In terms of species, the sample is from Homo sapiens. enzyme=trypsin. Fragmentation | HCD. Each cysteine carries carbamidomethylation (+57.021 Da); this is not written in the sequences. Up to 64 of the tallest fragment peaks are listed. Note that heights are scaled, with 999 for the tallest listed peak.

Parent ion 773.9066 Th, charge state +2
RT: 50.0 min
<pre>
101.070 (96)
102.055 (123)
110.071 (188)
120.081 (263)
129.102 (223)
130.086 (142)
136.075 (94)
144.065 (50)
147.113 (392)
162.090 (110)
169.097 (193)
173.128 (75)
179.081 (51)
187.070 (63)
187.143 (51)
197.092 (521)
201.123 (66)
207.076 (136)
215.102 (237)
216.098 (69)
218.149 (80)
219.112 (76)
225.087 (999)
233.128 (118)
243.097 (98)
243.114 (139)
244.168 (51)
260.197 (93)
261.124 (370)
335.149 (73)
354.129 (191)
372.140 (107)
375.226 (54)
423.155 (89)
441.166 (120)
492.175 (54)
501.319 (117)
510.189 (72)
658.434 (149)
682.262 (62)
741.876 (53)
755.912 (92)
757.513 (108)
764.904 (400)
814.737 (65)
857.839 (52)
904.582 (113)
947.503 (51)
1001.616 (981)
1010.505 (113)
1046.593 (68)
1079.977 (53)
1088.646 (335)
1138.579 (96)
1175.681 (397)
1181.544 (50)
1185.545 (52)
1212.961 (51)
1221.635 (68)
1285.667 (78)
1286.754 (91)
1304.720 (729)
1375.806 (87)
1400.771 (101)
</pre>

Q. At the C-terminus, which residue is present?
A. K = lysine.

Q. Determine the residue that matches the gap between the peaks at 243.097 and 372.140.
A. The two peaks differ by 129.043; this matches glutamate (E), residue mass 129.043.

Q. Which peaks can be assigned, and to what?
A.
* 102.055 = imm. E
* 120.081 = imm. F
* 129.102 = y1-H2O+
* 130.086 = y1-NH3+
* 144.065 = a1+
* 147.113 = y1+
* 215.102 = a2+
* 225.087 = b2-H2O+
* 243.097 = b2+
* 260.197 = y2+
* 354.129 = b3-H2O+
* 372.140 = b3+
* 441.166 = b4-H2O+
* 764.904 = precursor-H2O++
* 1001.616 = y8+
* 1088.646 = y9+
* 1175.681 = y10+
* 1304.720 = y11+

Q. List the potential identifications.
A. (+42.01)-EAESSPFVERLLK, almost certain, 99%